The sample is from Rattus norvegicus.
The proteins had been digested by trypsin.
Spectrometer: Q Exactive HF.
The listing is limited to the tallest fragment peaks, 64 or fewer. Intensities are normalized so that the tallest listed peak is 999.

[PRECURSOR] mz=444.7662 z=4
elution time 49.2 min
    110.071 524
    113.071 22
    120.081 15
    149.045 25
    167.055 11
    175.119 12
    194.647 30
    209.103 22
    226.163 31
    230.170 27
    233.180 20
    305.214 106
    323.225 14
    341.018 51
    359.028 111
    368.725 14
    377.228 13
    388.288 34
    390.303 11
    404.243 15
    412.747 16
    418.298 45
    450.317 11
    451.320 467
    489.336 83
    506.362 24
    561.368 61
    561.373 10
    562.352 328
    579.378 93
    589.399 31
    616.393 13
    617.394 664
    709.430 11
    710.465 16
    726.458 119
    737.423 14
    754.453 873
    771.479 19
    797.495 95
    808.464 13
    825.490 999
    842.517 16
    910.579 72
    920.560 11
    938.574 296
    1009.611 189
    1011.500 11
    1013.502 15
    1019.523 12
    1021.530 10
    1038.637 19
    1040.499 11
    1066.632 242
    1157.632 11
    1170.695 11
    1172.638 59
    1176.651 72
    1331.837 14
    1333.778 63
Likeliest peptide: [TMTpro]-LAQHALAGMQK[TMTpro], probability 99%
Elemental formula: C66[13C]14H136N18[15N]4O20S
Mass error: -0.9 ppm
Share of listed intensity explained: 87%
Bond coverage: 10 of 10
Organism: Rattus norvegicus
Measured neutral mass: 1775.036 Da
Interpreted peaks:
- 451.32: y1 +K[TMTpro]
- 226.16: y1²⁺
- 579.38: y2 +Q
- 418.30: b1 +[TMTpro]-L
- 489.34: b2 +A
- 617.39: b3 +Q
- 754.45: b4 +H
- 825.49: b5 +A
- 938.57: b6 +L
- 1009.61: b7 +A
- 1066.63: b8 +G
- 561.37: y2-H2O
- 562.35: y2-NH3
- 737.42: b4-NH3
- 368.73: b4-H2O²⁺
- 808.46: b5-NH3
- 404.24: b5-H2O²⁺
- 920.56: b6-H2O
- 390.30: a1
- 589.40: a3
- 726.46: a4
- 797.50: a5
- 910.58: a6
- 1038.64: a8
- 209.10: int HA
- 110.07: imm. H
- 305.21: whole tag